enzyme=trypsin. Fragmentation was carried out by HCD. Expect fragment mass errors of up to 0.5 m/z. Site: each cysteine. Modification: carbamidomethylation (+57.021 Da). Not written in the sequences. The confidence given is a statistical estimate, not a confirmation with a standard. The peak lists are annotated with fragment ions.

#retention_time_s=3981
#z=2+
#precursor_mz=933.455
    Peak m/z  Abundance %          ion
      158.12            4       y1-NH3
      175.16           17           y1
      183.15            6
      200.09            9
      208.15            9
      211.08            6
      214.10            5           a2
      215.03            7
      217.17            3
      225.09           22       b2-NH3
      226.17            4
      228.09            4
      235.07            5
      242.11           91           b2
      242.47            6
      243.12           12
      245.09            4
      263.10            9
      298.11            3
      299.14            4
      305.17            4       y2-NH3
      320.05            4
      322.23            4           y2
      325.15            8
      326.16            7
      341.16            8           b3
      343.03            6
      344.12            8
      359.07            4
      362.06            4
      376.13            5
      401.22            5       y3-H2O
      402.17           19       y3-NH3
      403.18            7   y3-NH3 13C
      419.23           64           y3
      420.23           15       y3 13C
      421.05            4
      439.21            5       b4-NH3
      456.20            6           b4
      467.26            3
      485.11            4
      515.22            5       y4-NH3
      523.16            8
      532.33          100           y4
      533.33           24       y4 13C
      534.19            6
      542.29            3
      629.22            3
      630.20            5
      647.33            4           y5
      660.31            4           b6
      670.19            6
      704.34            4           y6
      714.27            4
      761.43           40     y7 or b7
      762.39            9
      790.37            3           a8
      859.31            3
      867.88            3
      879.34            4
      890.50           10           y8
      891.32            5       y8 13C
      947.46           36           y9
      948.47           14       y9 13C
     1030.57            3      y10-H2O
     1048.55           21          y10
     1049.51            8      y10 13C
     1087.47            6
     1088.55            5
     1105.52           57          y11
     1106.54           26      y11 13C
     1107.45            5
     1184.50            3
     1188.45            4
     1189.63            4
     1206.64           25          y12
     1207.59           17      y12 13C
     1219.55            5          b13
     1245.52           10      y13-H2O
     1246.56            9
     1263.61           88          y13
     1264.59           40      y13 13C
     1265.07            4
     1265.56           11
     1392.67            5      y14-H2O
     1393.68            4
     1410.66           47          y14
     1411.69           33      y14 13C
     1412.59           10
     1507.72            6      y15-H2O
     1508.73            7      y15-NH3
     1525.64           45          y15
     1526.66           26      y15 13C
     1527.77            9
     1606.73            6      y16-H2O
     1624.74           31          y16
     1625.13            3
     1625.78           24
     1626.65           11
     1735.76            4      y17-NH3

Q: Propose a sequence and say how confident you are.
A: {"LQVDFGTGTGEGGDIPFR": "99%"}

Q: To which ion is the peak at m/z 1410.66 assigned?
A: Identity of m/z 1410.66: y14 - the last 14 residues (FGTGTGEGGDIPFR), charge 1+.

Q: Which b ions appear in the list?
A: b2, b3, b4, b6 and b13.